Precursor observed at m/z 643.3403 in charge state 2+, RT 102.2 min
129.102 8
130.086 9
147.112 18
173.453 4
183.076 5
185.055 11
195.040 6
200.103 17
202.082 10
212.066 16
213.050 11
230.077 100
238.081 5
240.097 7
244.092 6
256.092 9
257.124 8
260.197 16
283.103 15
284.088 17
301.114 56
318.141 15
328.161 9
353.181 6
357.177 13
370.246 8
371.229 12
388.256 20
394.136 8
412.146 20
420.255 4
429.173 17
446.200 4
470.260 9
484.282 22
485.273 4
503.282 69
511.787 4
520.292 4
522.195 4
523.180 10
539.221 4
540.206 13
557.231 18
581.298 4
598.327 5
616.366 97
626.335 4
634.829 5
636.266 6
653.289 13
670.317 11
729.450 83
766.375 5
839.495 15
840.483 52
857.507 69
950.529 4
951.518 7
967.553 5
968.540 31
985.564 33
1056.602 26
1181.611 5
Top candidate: DNAQQILDQLK
Match confidence: very high, 99%
Next best: none
PTMs: none | Molecular formula: C54H92N16O20 | Precursor error: -1.0 ppm | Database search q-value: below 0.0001 | Source protein: D-galactose/methyl-galactoside binding periplasmic protein MglB (ABID13_000051, A0A3E2VFC3) | Residues: 365-375 | Taxon: Enterocloster citroniae | Stretches of unproven order: D1-N2
Assigned peaks: 129.10 y1-H2O; 130.09 y1-NH3; 147.11 y1; 200.10 AQ internal; 202.08 a2; 212.07 b2-H2O; 213.05 b2-NH3; 230.08 b2; 244.09 DQ internal; 257.12 QQ internal; 260.20 y2; 283.10 b3-H2O; 284.09 b3-NH3; 301.11 b3; 328.16 AQQ internal; 357.18 LDQ internal; 370.25 y3-H2O; 371.23 y3-NH3; 388.26 y3; 412.15 b4-NH3; 420.26 y7-H2O^2+; 429.17 b4; 470.26 QILD internal; 484.28 y8-H2O^2+; 485.27 y4-H2O; 503.28 y4; 520.29 y9-NH3^2+; 539.22 b5-H2O; 540.21 b5-NH3; 557.23 b5; 616.37 y5; 634.83 p-NH3^2+; 653.29 b6-NH3; 670.32 b6; 729.45 y6; 766.38 b7-NH3; 839.50 y7-H2O; 840.48 y7-NH3; 857.51 y7; 967.55 y8-H2O; 968.54 y8-NH3; 985.56 y8; 1056.60 y9

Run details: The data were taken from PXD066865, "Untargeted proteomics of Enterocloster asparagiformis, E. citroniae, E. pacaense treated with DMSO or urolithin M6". Sample details: material: cell lysate; treatment: vehicle (DMSO); time: 4 h. The digest was prepared with trypsin. What were the spectra measured on? Orbitrap Fusion.